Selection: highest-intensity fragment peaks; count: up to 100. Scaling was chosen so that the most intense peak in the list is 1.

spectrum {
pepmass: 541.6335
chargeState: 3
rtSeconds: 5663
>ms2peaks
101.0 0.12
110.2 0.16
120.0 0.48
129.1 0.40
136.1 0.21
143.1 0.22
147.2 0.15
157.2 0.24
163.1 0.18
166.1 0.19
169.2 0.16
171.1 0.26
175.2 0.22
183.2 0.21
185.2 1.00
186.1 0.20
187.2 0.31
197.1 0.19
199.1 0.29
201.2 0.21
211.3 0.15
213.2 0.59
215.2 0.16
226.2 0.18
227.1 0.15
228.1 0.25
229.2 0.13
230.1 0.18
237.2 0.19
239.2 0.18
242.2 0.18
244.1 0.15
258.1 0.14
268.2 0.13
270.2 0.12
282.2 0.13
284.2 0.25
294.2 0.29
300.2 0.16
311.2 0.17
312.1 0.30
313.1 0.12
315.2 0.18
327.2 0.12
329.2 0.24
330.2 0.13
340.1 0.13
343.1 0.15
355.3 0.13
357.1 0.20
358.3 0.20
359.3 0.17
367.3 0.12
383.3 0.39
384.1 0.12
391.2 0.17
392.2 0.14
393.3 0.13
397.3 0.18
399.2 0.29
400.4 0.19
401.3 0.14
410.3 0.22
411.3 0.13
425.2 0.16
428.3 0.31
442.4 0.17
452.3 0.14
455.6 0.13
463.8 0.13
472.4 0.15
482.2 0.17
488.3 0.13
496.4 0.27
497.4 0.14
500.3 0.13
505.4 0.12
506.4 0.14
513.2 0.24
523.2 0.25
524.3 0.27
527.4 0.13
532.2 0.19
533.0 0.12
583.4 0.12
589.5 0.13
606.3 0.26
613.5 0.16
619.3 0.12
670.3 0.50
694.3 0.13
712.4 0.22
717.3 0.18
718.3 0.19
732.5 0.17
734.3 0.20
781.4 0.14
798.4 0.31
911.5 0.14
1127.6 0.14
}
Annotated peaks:
  147.2 y1 +K
  294.2 y2 +M[Oxidation]
  670.3 y5 +SW[Trp->Kynurenin]V
  798.4 y6 +Q
  911.5 y7 +L
  1127.6 y9 +DT
  213.2 b2 +VL
  312.1 b3 +V
  383.3 b4 +A
  496.4 b5 +I
  712.4 b7 +DT
  129.1 y1-H2O
  781.4 y6-NH3
  185.2 a2
  284.2 a3
  355.3 a4
  583.4 y4 or a6
  384.1 b4 iso1
Peptide candidates:
1. VLVAIDTLQSW[Trp->Kynurenin]VM[Oxidation]K: 85%
2. something else: 15%
Molecular formula: C73H123N17O22S
Matched intensity: 27%
Bonds covered: 9 of 13
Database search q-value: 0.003
Precursor neutral mass: 1621.879 Da
Order not fixed by the main ion series: V1-L2, D6-T7, S10-V12

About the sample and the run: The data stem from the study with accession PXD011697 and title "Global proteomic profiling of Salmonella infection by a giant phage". The biological source of the sample is Salmonella phage SPN3US. Sample conditions: material: cells; medium: M9CA medium with glucose. For digestion, trypsin was used. Source instrument: Orbitrap Fusion Lumos. Fragment masses are of low resolution, good to about 0.5 m/z.